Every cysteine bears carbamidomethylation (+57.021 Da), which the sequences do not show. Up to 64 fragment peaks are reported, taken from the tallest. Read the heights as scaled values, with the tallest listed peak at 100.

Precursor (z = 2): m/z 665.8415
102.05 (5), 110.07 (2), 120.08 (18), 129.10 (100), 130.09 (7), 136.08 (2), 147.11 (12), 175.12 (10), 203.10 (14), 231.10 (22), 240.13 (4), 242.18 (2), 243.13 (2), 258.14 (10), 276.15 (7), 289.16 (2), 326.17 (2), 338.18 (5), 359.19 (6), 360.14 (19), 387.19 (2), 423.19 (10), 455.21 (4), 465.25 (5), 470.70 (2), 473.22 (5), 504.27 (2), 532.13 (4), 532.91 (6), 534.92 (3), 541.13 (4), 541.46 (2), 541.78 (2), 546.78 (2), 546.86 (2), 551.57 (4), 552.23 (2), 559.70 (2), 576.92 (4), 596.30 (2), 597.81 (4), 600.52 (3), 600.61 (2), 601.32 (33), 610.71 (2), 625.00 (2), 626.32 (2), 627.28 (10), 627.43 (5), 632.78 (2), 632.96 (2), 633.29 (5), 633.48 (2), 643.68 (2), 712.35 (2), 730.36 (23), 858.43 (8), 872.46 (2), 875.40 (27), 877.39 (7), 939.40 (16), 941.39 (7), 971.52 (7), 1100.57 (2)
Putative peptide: TEELKPQ(deam)VEEK [0.98]
Modifications: deamidation on Q7
Cleavages seen: 7 of 10
Precursor neutral mass: 1329.668 Da
Order not shown by the fragments: T1-E2, P6-Q7, V8-E9
Annotation: E immonium = 102.05, y1-H2O = 129.10, y1-NH3 = 130.09, y1 = 147.11, a2 = 203.10, b2 = 231.10, y2-H2O = 258.14, y2 = 276.15, PQ(deam)V internal = 326.17, b3 = 360.14, y3-H2O = 387.19, b4-H2O = 455.21, b4 = 473.22, y4 = 504.27, y9-H2O 2+ = 541.78, b5 = 601.32, y6-H2O = 712.35, y6 = 730.36, y9 = 1100.57

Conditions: The sample material stems from Mus musculus. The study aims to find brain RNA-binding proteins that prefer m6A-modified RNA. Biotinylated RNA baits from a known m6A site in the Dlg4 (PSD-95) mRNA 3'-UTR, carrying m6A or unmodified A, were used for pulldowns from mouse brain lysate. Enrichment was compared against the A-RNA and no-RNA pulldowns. Sample conditions: material: brain lysate; extract: RNA pulldown eluate (biotin elution). Digestion was done with trypsin. Acquisition instrument: Q Exactive HF.